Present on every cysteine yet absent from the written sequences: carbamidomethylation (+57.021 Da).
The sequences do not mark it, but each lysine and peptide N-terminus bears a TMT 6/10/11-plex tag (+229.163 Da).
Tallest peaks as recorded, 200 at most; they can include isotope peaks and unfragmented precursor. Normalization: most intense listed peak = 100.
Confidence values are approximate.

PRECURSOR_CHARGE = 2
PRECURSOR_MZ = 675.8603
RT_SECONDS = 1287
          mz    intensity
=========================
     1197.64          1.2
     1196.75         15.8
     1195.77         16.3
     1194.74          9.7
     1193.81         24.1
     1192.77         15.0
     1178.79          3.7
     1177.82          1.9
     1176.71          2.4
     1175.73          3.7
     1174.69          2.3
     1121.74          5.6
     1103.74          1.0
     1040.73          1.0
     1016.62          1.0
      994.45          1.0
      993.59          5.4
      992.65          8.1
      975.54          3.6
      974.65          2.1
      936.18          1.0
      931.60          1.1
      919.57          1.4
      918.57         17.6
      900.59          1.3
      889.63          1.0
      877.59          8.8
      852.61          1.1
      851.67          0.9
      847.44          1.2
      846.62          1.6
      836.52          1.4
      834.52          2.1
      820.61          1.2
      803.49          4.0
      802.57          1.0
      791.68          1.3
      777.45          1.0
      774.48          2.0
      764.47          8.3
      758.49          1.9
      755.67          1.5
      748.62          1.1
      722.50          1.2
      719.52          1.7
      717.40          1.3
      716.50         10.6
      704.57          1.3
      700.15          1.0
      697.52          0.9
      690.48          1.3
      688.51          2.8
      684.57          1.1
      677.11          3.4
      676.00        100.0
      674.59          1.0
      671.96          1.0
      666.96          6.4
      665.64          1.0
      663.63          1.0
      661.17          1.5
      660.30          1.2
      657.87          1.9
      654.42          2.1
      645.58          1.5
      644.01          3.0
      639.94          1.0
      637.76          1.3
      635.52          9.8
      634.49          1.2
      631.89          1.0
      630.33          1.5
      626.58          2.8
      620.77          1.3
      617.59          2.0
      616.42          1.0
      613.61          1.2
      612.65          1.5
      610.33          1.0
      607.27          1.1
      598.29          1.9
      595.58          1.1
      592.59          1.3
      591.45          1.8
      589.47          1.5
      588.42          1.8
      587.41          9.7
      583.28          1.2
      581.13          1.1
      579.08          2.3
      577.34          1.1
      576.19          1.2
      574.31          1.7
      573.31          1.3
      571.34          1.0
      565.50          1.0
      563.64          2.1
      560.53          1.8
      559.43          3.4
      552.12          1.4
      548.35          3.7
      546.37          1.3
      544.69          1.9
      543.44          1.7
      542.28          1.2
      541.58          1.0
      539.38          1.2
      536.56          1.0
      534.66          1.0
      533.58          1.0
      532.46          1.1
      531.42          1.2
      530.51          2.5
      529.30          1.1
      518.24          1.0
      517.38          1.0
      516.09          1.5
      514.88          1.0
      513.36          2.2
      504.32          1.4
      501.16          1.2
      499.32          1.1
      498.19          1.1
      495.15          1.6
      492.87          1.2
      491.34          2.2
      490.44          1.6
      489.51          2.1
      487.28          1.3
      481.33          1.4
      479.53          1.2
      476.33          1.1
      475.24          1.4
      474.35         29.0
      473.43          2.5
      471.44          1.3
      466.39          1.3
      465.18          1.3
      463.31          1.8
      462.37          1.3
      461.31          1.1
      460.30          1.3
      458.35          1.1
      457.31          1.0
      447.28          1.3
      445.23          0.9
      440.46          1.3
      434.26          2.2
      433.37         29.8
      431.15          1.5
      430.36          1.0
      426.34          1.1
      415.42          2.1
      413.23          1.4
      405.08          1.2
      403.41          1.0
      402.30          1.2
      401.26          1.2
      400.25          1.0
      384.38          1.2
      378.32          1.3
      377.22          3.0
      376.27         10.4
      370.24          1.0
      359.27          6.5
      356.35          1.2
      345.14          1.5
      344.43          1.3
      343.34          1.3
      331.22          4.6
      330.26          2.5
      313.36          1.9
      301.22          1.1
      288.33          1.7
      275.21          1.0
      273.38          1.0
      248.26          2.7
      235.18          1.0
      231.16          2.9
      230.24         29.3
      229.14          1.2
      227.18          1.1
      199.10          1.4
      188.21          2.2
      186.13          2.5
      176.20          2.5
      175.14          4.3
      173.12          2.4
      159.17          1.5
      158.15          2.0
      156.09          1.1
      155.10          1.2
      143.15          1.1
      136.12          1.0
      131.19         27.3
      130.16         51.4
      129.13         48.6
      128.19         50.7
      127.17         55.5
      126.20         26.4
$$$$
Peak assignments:
- a1, 331.22
- b1, 359.27
- y1, 376.27
- y1 isotope, 377.22
- y2, 433.37
- y2 isotope, 434.26
- b2, 474.35
- b2 isotope, 475.24
- y3-H2O, 530.51
- y3-H2O isotope, 531.42
- y3, 548.35
- a3, 559.43
- b3, 587.41
- b3 isotope, 588.42
- y4, 635.52
- p-H2O^2, 666.96
- a4, 688.51
- b4, 716.50
- b4 isotope, 717.40
- y5, 764.47
- b5, 803.49
- y6, 877.59
- b6, 918.57
- b6 isotope, 919.57
- y7-H2O, 974.65
- b7, 975.54
- y7, 992.65
- y7 isotope, 993.59
Peptide call: EDIESDGK
P(correct): 99%
Elemental formula: C51[13C]8H97N11[15N]2O22
Monoisotopic mass: 1349.7080 Da
Error: -1.5 ppm
Share of listed intensity explained: 22%
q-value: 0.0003
Residues the ladder does not order: none

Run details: Organism of origin: Homo sapiens. Digestion was done with trypsin. For these measurements the instrument was Orbitrap Fusion and fragmentation was done by HCD. Fragment m/z values are accurate only to about 0.5.